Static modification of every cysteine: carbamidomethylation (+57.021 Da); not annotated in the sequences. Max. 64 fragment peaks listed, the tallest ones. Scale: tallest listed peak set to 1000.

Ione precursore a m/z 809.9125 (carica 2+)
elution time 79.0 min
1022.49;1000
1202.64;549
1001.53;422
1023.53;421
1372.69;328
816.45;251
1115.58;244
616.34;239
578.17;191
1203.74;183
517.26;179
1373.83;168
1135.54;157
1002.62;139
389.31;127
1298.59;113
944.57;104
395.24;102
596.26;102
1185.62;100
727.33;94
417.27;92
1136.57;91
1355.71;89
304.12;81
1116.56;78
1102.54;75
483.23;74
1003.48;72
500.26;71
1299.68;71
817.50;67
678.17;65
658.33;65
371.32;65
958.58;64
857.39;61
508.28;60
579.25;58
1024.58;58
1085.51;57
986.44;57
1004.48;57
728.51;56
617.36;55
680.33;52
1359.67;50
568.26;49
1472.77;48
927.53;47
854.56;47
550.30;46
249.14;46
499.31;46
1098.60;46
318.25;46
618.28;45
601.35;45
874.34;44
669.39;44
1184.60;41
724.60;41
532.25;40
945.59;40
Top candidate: VM[Oxidation]GLSNGQAEVQELK (near certain, 99%)
Chemical formula: C67H115N19O25S
Matched intensity: 62%
Bond coverage: 13 of 14
From protein: Alanine--tRNA ligase (alaS, P61698)
Residues: 487-501
Species: Bdellovibrio bacteriovorus
Neutral mass: 1617.810 Da
Order not fixed by the main ion series: V1-M2
What each peak is: {"389.31": "y3", "517.26": "y4", "616.34": "y5", "816.45": "y7", "944.57": "y8", "1001.53": "y9", "1115.58": "y10", "1202.64": "y11", "1372.69": "y13", "304.12": "b3", "417.27": "b4", "618.28": "b6", "874.34": "b9", "1003.48": "b10", "1102.54": "b11", "1359.67": "b13", "1472.77": "b14", "371.32": "y3-18", "499.31": "y4-18", "500.26": "y4-17", "727.33": "y6-18", "927.53": "y8-17", "1098.60": "y10-17", "1184.60": "y11-18", "1185.62": "y11-17", "1298.59": "y12-17", "1355.71": "y13-17", "601.35": "b6-17", "857.39": "b9-17", "986.44": "b10-17", "1085.51": "b11-17", "617.36": "y5 13C", "728.51": "y6-18 13C", "817.50": "y7 13C", "945.59": "y8 13C", "1002.62": "y9 13C", "1004.48": "b10 13C", "1116.56": "y10 13C", "1203.74": "y11 13C", "1299.68": "y12-17 13C", "1373.83": "y13 13C"}

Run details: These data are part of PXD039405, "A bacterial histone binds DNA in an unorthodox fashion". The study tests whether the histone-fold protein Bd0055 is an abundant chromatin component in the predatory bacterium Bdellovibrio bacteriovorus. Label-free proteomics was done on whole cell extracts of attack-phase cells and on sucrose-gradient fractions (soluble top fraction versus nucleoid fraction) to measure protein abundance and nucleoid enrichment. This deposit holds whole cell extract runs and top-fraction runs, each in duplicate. The sample: organism: Bdellovibrio bacteriovorus; material: cells; extract: sucrose gradient top fraction (soluble cytosolic proteins); method: LTQ Orbitrap Velos, CID, 120 min stepped gradient. Proteins were cut into peptides with trypsin. Fragmentation | CID. Fragment masses are of low resolution, good to about 0.5 m/z.